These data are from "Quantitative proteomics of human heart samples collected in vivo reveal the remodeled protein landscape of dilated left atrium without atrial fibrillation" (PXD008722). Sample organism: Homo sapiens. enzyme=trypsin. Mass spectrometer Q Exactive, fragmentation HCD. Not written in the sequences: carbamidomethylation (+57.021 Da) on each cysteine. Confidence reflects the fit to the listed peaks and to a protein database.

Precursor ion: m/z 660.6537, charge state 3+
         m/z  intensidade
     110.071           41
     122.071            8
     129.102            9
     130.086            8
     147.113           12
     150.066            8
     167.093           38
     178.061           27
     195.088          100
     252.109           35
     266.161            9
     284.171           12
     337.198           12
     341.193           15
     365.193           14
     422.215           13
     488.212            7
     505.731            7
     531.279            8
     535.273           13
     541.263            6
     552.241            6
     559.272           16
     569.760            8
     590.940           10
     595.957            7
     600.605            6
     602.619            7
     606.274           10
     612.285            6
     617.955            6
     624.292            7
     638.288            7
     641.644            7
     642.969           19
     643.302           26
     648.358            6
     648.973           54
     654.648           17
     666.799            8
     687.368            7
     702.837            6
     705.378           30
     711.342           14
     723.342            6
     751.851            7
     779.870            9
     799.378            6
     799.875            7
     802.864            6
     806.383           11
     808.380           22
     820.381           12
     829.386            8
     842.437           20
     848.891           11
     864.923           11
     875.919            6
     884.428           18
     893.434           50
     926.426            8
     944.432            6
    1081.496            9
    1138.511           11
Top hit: GHGLGHGHEQQHGLGHGHK
Probability correct: 0.99
Lower-ranked matches: none close
PTMs: none
Monoisotopic mass: 1978.9371 Da
Precursor mass error: +1.1 ppm
Matched intensity: 71%
Bonds covered: 15 of 18
Species: Homo sapiens
Stretches of unproven order: G7-Q10
Peak annotations: 110.071 is imm. H, 129.102 is y1-H2O, 130.086 is y1-NH3, 147.113 is y1, 167.093 is a2, 195.088 is b2, 252.109 is b3, 266.161 is y2-H2O, 284.171 is y2, 337.198 is a4, 341.193 is y3, 365.193 is b4, 422.215 is b5, 505.731 is b10²⁺, 531.279 is a6, 535.273 is y5, 541.263 is b6-H2O, 559.272 is b6, 569.760 is b11²⁺, 595.957 is y17³⁺, 638.288 is b12²⁺, 641.644 is y18³⁺, 648.358 is y6, 654.648 is prec-H2O³⁺, 666.799 is b13²⁺, 705.378 is y7, 711.342 is y13²⁺, 723.342 is b14²⁺, 751.851 is b15²⁺, 779.870 is y14²⁺, 799.378 is y15-H2O²⁺, 799.875 is y15-NH3²⁺, 808.380 is y15²⁺, 820.381 is b16²⁺, 842.437 is y8, 848.891 is b17²⁺, 864.923 is y16²⁺, 884.428 is y17-H2O²⁺, 893.434 is y17²⁺, 1138.511 is b11